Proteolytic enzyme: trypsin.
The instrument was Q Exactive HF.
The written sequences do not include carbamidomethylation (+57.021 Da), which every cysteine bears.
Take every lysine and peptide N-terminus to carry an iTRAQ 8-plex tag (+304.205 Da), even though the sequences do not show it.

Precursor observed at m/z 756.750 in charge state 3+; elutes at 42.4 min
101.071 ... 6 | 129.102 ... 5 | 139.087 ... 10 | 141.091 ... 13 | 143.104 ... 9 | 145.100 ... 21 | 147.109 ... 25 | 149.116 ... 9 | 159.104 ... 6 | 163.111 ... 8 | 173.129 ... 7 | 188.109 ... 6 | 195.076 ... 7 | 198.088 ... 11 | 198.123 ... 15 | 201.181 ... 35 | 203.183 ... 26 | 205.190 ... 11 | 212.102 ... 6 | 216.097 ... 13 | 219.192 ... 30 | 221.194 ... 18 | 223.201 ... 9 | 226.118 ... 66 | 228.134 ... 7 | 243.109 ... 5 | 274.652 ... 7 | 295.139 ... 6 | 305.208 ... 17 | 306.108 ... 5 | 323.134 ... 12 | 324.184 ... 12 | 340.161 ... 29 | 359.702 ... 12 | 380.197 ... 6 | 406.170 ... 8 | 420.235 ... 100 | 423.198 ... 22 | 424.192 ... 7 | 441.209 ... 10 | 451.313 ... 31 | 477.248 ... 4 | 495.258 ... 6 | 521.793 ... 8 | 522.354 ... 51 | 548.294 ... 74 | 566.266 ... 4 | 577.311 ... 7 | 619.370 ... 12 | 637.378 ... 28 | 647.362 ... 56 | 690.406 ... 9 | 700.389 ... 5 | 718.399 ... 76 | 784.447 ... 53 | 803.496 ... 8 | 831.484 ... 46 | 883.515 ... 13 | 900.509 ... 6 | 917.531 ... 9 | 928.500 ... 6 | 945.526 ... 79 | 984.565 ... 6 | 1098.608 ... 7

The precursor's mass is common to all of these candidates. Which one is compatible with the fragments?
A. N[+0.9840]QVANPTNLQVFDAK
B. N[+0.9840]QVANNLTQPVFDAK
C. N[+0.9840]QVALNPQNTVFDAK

C. In terms of matched b and y ions, the counts are 9 for A, 9 for B and 13 for C.

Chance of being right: 0.98
Peak labels: 420.235: b_1+, 945.526: b_6+, 718.399: b_4+, 548.294: b_2+, 226.118: int PQ, 647.362: b_3+, 784.447: y_4+, 522.354: y_2+, 831.484: b_5+, 451.313: y_1+, 340.161: int NPQ, 637.378: y_3+, 305.208: tag ion, 198.123: int PQ-CO, 883.515: y_5+, 216.097: int NT, 619.370: a_3+, 198.088: int NT-H2O, 441.209: int PQNT, 690.406: a_4+, 917.531: a_6+, 228.134: int QV, 1098.608: y_7+, 984.565: y_6+, 101.071: Q immonium, 928.500: b_6-NH3+, 212.102: int NP, 700.389: b_4-H2O+, 243.109: int QN